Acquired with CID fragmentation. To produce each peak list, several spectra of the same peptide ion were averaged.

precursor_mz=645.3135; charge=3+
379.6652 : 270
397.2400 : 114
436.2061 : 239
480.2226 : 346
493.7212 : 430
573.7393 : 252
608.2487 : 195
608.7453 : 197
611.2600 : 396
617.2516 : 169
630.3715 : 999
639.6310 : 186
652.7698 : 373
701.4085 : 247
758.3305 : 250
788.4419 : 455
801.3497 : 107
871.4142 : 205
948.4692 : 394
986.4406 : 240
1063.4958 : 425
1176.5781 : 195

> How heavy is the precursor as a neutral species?
The expression (m/z − 1.00728) × 3 evaluates to 1932.919 Da.

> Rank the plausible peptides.
1) RGEHMFLDC(+57.02)SAPSLVSK: confident, 99%

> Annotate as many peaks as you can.
  630.3715 y6
  788.4419 y8
  493.7212 b8^2
  1063.4958 y10
  611.2600 b5
  948.4692 y9
  652.7698 b11^2
  480.2226 b4
  379.6652 b6^2
  573.7393 b9^2
  758.3305 b6
  701.4085 y7
  986.4406 b8
  436.2061 b7^2
  871.4142 b7
  608.7453 b10-NH3^2
  608.2487 b10-H2O^2
  1176.5781 y11
  639.6310 prec-NH3^3
  617.2516 b10^2
  397.2400 int(PSLV)
  801.3497 b14^2

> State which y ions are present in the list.
y6, y7, y8, y9, y10 and y11.

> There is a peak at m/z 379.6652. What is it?
m/z: 379.6652 | Ion: b6^2 | Description: the first 6 residues (RGEHMF), charge 2+

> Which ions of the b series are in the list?
b4, b5, b6, b7, b8, b9, b10, b11 and b14.